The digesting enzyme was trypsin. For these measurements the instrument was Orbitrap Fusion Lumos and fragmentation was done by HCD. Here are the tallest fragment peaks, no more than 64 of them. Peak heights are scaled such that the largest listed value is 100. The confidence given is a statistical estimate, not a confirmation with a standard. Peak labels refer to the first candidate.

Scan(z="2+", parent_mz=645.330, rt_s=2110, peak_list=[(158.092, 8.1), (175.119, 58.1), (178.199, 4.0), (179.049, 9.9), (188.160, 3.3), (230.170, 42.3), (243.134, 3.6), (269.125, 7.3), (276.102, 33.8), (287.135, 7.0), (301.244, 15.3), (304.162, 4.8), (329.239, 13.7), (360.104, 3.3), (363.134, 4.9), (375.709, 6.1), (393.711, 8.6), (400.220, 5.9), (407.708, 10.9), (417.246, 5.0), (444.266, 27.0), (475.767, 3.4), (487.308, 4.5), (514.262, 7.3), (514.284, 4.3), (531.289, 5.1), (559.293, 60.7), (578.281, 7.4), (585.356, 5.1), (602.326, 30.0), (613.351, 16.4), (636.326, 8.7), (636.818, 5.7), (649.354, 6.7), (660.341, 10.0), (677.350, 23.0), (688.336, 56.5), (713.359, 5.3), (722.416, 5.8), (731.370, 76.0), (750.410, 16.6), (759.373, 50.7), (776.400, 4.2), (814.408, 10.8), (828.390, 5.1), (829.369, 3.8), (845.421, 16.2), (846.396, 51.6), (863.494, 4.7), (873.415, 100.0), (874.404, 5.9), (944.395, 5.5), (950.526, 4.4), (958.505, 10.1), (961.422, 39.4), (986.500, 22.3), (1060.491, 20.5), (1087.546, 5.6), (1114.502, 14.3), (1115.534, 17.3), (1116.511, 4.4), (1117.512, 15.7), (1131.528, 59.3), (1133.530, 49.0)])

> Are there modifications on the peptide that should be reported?
Yes. What should be reported: a TMT 6/10/11-plex tag on the N-terminus.

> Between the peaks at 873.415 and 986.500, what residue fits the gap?
The distance between the peaks is 113.085, which fits the residue mass of leucine or isoleucine (L/I), 113.084.

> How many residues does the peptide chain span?
9 residues in total.

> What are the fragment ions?
175.119 → y1 +R
304.162 → y2 +E
417.246 → y3 +L
531.289 → y4 +N
602.326 → y5 +A
731.370 → y6 +E
846.396 → y7 +D
961.422 → y8 +D
329.239 → b1 +[+229.1629]-V
444.266 → b2 +D
559.293 → b3 +D
688.336 → b4 +E
759.373 → b5 +A
873.415 → b6 +N
986.500 → b7 +L
1115.534 → b8 +E
158.092 → y1-NH3
287.135 → y2-NH3
400.220 → y3-NH3
514.262 → y4-NH3
713.359 → y6-H2O
828.390 → y7-H2O
829.369 → y7-NH3
944.395 → y8-NH3
301.244 → a1
660.341 → a4
845.421 → a6
958.505 → a7
1087.546 → a8
636.326 → precursor-H2O 2+
636.818 → precursor-NH3 2+
243.134 → int(LE)
360.104 → int(DDE)
230.170 → cleaved tag

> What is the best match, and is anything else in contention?
- [+229.1629]-VDDEANLER, probability 0.99